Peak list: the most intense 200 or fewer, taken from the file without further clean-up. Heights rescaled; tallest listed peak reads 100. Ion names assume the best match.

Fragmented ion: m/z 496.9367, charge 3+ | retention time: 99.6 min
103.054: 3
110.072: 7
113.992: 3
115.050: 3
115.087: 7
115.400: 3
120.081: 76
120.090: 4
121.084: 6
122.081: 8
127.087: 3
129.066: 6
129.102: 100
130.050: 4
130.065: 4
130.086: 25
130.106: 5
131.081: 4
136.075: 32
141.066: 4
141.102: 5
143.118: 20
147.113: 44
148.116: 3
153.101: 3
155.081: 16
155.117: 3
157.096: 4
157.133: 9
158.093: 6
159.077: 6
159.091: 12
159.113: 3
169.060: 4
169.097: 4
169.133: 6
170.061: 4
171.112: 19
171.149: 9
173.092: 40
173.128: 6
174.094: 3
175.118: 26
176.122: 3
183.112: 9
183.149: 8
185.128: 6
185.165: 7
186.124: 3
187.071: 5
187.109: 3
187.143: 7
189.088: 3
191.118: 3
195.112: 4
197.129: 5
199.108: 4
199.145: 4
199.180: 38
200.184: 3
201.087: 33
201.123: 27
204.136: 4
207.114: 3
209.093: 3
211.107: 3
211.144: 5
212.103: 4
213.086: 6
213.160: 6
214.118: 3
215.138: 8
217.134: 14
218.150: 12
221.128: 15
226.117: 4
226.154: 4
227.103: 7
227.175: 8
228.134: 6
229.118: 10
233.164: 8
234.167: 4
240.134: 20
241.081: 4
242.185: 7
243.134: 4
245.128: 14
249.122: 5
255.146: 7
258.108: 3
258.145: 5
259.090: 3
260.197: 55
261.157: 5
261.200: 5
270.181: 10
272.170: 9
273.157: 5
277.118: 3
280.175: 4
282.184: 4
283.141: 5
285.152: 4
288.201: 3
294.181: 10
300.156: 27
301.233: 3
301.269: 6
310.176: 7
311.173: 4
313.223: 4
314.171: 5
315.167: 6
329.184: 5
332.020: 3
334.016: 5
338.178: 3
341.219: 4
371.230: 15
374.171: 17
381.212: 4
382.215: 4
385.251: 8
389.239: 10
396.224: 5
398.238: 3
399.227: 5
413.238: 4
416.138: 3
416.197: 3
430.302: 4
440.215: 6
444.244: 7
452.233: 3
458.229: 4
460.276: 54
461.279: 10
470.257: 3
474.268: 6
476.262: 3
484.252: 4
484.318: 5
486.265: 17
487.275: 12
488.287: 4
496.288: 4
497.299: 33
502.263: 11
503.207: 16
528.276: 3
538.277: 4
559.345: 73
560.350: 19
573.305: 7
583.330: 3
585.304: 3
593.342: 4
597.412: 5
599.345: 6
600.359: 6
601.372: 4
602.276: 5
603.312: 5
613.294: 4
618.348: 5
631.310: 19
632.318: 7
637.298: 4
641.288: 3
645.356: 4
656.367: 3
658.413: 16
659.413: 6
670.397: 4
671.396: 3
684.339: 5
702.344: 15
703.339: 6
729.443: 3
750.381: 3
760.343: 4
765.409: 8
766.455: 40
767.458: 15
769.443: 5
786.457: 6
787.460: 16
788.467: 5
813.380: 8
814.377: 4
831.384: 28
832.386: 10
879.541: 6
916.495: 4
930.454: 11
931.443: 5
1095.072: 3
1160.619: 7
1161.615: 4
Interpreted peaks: no ion series assigned
Top hit: none found

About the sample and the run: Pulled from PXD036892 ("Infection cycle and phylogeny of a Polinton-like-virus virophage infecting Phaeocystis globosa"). The sample: method: Q Exactive HF. Digestion was done with trypsin. Fragmentation | HCD.